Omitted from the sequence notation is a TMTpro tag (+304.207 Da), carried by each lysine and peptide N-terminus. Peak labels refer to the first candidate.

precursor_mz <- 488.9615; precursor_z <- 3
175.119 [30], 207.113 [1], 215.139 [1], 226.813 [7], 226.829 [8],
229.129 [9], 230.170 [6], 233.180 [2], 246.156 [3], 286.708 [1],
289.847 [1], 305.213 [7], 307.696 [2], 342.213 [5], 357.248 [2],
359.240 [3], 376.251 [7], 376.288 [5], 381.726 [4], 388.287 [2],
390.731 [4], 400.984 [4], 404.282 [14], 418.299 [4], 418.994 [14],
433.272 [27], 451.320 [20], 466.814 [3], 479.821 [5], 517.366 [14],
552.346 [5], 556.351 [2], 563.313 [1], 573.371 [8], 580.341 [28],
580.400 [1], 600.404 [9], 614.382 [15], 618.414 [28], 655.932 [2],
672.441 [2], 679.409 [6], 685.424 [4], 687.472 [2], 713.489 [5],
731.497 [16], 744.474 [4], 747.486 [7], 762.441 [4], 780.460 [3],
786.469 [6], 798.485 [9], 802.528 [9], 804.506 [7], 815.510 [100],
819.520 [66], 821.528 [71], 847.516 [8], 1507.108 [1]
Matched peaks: 451.320 y1 | 614.382 y2 | 307.696 y2++ | 685.424 y3 | 786.469 y4 | 433.272 b1 | 580.341 b2 | 679.409 b3 | 780.460 b4 | 563.313 b2-NH3 | 762.441 b4-H2O | 552.346 a2 | 305.213 cleaved tag
ID: QFVTAYK
Assignment confidence: 99%
Elemental formula: C57[13C]14H111N11[15N]4O17
Calculated monoisotopic mass: 1463.8633 Da
Precursor error: -0.5 ppm
Share of listed intensity explained: 20%
Cleavages seen: 6 of 6
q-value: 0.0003
Protein's organism: Bdellovibrio bacteriovorus
Order taken from the database: none

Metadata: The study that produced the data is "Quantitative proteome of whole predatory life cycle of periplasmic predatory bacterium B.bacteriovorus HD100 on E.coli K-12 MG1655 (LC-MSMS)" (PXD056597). Sample from Bdellovibrio bacteriovorus HD100. Cell pellets boiled in SDS/DTT, SP3 cleanup, trypsin digestion, TMTpro 18-plex labelling with pooled reference, high-pH reversed-phase prefractionation into 9 pools, nano-LC C18 DDA on Orbitrap with HCD. The protein sample was treated with trypsin for digestion. Spectra from Orbitrap Fusion Lumos.